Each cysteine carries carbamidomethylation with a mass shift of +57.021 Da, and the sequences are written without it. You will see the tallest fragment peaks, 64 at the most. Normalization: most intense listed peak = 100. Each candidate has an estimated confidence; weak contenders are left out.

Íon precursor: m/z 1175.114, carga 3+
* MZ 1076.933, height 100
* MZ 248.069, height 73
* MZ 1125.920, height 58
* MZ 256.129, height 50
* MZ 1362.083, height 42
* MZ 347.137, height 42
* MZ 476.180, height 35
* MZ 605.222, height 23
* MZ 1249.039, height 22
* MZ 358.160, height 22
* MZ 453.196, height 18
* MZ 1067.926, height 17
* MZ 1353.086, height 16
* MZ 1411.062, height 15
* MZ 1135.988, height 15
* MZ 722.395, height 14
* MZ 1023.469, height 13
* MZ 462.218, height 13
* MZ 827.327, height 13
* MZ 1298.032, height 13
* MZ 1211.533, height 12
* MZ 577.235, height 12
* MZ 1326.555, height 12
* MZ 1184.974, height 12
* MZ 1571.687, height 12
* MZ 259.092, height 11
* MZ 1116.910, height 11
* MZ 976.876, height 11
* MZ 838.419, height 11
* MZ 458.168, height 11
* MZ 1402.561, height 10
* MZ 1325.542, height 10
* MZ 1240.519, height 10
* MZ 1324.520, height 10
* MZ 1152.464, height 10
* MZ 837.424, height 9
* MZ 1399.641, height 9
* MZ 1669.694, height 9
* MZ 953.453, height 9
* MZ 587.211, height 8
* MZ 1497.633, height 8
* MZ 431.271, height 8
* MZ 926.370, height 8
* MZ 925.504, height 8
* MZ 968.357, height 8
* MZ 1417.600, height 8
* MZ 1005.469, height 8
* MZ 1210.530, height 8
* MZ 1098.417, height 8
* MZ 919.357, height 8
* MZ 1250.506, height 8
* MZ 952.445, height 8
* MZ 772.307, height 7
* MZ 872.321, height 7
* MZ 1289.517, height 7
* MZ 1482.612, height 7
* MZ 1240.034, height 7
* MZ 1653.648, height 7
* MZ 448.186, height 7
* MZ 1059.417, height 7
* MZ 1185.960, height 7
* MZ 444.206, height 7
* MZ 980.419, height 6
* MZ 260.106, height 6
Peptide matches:
- SCVEEPEPEPEATEGDGDKKGNAEGS(ph)S(ph)DEEGK: unlikely, 35%
- SCVEEPEPEPEAT(ph)EGDGDKKGNAEGS(ph)SDEEGK: unlikely, 35%
- SCVEEPEPEPEAT(ph)EGDGDKKGNAEGSS(ph)DEEGK: unlikely, 20%
Precursor neutral mass: 3522.320 Da
Ions assigned for the first candidate: 248.07 = b2; 347.14 = b3; 358.16 = internal-VEE; 444.21 = y4-18; 448.19 = a4; 453.20 = internal-EPEP; 458.17 = b4-18; 462.22 = y4; 476.18 = b4; 587.21 = b5-18; 605.22 = b5; 1184.97 = y23-98^2; 1298.03 = b25-18^2; 1411.06 = y27-98^2

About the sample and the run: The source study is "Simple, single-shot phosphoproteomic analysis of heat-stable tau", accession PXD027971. Organisms in this study: Macaca mulatta and Rattus norvegicus. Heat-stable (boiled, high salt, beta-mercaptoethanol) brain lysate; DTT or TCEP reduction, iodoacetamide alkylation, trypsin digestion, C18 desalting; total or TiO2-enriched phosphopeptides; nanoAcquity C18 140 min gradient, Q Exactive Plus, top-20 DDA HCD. The sample was digested using trypsin.